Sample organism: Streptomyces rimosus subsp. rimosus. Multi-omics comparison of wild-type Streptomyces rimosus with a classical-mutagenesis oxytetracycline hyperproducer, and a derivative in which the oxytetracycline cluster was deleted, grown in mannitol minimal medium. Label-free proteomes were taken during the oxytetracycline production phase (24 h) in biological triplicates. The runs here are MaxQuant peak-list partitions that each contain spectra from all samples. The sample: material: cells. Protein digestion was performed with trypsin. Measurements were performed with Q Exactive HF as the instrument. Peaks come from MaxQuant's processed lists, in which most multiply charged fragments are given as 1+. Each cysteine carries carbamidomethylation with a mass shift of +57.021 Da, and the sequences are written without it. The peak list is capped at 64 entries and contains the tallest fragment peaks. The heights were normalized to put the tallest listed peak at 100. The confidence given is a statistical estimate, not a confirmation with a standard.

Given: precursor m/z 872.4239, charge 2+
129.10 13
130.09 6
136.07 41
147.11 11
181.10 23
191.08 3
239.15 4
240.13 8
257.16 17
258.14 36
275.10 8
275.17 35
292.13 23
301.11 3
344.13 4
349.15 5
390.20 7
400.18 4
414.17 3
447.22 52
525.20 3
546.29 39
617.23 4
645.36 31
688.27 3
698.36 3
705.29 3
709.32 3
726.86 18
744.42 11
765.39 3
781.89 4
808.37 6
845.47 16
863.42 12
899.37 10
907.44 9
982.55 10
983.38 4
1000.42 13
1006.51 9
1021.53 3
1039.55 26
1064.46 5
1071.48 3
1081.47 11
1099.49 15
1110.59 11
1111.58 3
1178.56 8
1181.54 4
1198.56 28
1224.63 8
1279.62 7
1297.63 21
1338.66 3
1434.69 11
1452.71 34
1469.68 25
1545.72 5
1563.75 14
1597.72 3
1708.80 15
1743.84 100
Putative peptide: YQGGNNAGHTVVVGDQK, very strong
Monoisotopic mass: 1742.8336 Da | Bonds covered: 13 of 16 | Protein match: Adenylosuccinate synthetase (purA2, A0ABY3Z3R6) | Residues: 33-49 | Order not fixed by the main ion series: Y1-Q2, G4-N5, G8-H9
Fragment assignments:
  147.11 y1
  275.17 y2
  390.20 y3
  447.22 y4
  546.29 y5
  645.36 y6
  744.42 y7
  845.47 y8
  1039.55 y10
  1110.59 y11
  1224.63 y12
  698.36 y14++
  1452.71 y15
  726.86 y15++
  292.13 b2
  349.15 b3
  705.29 b7
  899.37 b9
  1000.42 b10
  1099.49 b11
  1198.56 b12
  1297.63 b13
  1469.68 b15
  1597.72 b16
  129.10 y1-H2O
  130.09 y1-NH3
  257.16 y2-H2O
  258.14 y2-NH3
  1563.75 y16-NH3
  781.89 y16-H2O++
  275.10 b2-NH3
  617.23 b6-NH3
  688.27 b7-NH3
  1081.47 b11-H2O
  1181.54 b12-NH3
  1279.62 b13-H2O
  863.42 prec-H2O++
  1743.84 prec
  301.11 internal GDQ
  400.18 internal VGDQ
  136.07 immonium Y